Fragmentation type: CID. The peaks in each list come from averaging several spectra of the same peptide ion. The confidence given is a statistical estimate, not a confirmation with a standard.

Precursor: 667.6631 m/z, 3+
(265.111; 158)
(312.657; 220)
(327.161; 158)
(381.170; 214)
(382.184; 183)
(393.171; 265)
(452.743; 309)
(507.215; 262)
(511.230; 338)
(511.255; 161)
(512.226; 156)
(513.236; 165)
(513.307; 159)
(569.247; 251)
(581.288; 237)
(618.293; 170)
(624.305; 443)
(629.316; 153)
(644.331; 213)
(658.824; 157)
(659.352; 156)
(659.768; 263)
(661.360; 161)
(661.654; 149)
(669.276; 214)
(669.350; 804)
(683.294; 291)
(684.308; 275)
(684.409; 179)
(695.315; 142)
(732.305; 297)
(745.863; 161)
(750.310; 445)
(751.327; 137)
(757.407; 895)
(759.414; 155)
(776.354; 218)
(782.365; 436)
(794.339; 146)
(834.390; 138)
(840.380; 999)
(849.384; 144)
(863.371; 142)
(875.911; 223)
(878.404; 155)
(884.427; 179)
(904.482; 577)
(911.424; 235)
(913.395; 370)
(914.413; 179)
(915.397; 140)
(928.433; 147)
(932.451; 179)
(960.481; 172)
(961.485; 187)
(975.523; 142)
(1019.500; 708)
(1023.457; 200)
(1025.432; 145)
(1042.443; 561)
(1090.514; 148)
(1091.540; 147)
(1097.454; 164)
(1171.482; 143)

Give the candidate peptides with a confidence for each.
1) HLMEITDAADFPLREDK (0.99)

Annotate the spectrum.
[(312.657, "b5++"), (382.184, "b3"), (452.743, "y7++"), (511.230, "b4"), (512.226, "b4 isotope"), (581.288, "y10++"), (624.305, "b5"), (661.654, "precursor-H2O+++"), (745.863, "y13++"), (757.407, "y6"), (840.380, "b7"), (875.911, "y15++"), (904.482, "y7"), (911.424, "b8"), (932.451, "y16++"), (1019.500, "y8"), (1090.514, "y9"), (1097.454, "b10")]